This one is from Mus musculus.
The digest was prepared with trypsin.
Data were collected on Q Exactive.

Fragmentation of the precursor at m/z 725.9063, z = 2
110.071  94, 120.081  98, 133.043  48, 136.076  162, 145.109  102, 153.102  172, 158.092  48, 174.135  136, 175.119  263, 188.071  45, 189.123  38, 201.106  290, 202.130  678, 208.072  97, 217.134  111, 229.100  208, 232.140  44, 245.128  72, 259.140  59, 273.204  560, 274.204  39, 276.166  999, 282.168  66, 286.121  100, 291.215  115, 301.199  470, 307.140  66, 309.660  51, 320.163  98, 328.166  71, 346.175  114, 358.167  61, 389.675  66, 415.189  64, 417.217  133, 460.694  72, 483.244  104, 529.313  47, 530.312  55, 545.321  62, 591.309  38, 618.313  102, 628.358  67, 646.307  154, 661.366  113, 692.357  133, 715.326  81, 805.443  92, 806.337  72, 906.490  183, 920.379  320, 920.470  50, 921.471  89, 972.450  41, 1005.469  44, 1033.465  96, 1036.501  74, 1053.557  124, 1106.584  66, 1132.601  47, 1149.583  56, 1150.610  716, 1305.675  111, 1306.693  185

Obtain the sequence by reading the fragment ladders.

Precursor (2+) at m/z 725.9063: neutral mass 1449.798 Da.

From a start of water plus a proton (19.018), the y ions read from the C-terminal end:
y1 175.119: +156.101 = R
y2 276.166: +101.047 = T
y? 591.309: +315.143 = residues left unassigned
y? 692.357: +101.048 = T
y? 805.443: +113.086 = L/I
y? 906.490: +101.047 = T
y? 1053.557: +147.067 = F
y? 1150.610: +97.053 = P
Step from the final y ion to the whole peptide (MH+): 300.20 = a gap, perhaps R, or G + V, after taking off the terminal +144.10

b-ion series, N-terminus onward, starting at 1.007 (a proton):
b1 202.130: +201.123 = G with the terminal +144.10
b2 301.199: +99.069 = V
b4 545.321: +244.122 = a gap, perhaps F + P, or L/I + M

Result: (itraq4)-GVPFTLT[gap 315.143]TR, incomplete where a mass is shown. Any L could be I.

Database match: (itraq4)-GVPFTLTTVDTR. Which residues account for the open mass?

315.143 = TVD (calculated 315.143)
Calculated mass 1449.795 Da; observed 1449.798 Da.

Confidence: 0.99
Assignments: 120.08 -> imm(F), 145.11 -> whole tag, 158.09 -> y1-NH3, 174.14 -> a1, 175.12 -> y1, 202.13 -> b1, 217.13 -> PF-CO internal, 245.13 -> PF internal, 259.14 -> y2-NH3, 273.20 -> a2, 276.17 -> y2, 301.20 -> b2, 328.17 -> PFT-H2O internal, 346.18 -> PFT internal, 545.32 -> b4, 591.31 -> y5, 628.36 -> b5-H2O, 692.36 -> y6, 805.44 -> y7, 906.49 -> y8, 1053.56 -> y9, 1132.60 -> y10-H2O, 1150.61 -> y10